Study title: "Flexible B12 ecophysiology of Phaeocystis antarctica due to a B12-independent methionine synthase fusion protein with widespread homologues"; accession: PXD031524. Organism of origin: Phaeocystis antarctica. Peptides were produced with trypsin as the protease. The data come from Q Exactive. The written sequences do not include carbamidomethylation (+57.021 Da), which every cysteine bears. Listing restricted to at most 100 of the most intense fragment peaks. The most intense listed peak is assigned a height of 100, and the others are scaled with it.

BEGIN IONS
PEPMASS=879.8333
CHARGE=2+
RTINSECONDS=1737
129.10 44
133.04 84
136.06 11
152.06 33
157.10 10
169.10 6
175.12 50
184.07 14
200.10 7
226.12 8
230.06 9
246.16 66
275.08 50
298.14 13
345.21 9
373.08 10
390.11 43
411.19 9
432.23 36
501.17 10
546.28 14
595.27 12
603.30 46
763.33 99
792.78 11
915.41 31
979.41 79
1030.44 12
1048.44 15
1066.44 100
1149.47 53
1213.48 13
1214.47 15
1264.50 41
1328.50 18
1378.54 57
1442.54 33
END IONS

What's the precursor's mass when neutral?
1757.652 Da; that is (m/z − 1.00728) times 2.

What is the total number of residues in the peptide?
It has 15 residues.

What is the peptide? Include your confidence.
GVCNDM[+15.9949]STDCGNWAR
Confidence: 0.99

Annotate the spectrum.
y(9): 1066.44
y(6): 763.33
Imm-C(cam): 133.04
y(8): 979.41
y(2): 246.16
y(12)-CH4SO: 1378.54
y(10)-CH4SO: 1149.47
internal CN: 275.08
y(1): 175.12
y(5): 603.30
a(2): 129.10
internal CND: 390.11
y(11)-CH4SO: 1264.50
y(3): 432.23
y(12): 1442.54
y(11): 1328.50
y(9)-H2O: 1048.44
y(10) iso1: 1214.47
y(4): 546.28
y(10): 1213.48
y(13)-H2O(2+): 792.78
b(2): 157.10